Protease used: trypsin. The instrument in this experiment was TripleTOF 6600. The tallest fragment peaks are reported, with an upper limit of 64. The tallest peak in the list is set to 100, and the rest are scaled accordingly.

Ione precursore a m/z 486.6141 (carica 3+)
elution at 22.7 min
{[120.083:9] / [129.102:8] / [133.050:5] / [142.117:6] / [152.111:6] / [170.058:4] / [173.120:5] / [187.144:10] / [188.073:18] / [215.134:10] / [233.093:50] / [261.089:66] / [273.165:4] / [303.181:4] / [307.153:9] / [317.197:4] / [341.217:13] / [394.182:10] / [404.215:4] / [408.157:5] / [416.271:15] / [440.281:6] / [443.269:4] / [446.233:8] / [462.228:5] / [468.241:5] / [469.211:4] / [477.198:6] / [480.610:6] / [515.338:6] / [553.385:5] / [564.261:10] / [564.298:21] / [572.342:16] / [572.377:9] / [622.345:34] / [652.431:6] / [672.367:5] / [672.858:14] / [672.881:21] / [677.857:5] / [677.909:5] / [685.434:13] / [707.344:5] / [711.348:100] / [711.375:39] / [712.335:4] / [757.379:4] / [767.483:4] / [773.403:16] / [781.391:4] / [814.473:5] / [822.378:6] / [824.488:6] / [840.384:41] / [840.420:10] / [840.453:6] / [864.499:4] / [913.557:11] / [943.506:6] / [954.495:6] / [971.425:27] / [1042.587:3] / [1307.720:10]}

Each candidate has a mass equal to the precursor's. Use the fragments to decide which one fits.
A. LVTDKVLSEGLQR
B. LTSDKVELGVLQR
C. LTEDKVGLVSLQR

Final answer: B, LTSDKVELGVLQR.

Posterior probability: 99%
Fragment matches: {"303.181": "y2 +QR", "416.271": "y3 +L", "515.338": "y4 +V", "572.342": "y5 +G", "685.434": "y6 +L", "814.473": "y7 +E", "913.557": "y8 +V", "622.345": "y11++ +SDK", "672.881": "y12++ +T", "215.134": "b2 +LT", "773.403": "b7", "943.506": "b9 +LG", "1042.587": "b10 +V", "187.144": "a2", "480.610": "prec-H2O+++", "341.217": "int VLQ"}